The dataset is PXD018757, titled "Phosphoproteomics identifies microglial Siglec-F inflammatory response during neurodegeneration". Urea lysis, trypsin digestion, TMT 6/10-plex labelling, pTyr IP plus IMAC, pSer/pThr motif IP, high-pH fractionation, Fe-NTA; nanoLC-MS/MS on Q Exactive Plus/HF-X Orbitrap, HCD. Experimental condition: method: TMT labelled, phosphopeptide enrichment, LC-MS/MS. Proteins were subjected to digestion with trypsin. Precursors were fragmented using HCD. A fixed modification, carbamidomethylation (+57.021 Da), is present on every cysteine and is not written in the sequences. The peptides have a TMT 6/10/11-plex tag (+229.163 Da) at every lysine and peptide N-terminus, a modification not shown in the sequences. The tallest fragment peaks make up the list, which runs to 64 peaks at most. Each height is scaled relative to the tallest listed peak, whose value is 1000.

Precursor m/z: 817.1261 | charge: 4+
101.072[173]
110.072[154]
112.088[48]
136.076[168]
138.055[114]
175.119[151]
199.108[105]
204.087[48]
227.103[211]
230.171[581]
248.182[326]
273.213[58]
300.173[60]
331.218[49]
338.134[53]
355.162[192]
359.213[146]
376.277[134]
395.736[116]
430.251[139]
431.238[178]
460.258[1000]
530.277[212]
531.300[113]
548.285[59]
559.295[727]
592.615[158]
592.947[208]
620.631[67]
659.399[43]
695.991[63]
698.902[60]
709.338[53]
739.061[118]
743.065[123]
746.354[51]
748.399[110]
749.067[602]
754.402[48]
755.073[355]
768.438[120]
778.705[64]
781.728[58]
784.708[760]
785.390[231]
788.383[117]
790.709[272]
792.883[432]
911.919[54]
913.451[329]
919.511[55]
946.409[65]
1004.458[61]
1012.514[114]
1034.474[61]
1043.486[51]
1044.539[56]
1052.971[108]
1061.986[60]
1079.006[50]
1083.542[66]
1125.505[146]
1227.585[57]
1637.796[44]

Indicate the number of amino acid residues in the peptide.
Residue count: 23.

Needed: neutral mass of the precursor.
The calculation (m/z − 1.00728) × 4 returns 3264.475 Da.

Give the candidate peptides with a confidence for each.
EAEPEQVAPET(ph)PEDRDEDEREEK
Assignment confidence: high, 99%

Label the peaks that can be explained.
y5++ at 460.26 | b3 at 559.30 | intact tag at 230.17 | b6 at 913.45 | b5 at 785.39 | y12+++ 13C at 592.95 | int PEQ at 355.16 | Imm-Q at 101.07 | y12+++ at 592.62 | b1 at 359.21 | b2 at 430.25 | y1 at 376.28 | y4++ at 395.74 | b7 at 1012.51 | a3 at 531.30 | y5 at 919.51 | y9-NH3++ at 709.34 | a1 at 331.22 | Imm-R-NH3 at 112.09

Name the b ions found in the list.
b1, b2, b3, b5, b6 and b7.

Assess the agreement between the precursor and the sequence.
Error in ppm: +1.2 (calculated m/z 817.1251).

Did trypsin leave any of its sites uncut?
2, located after R15 and R20.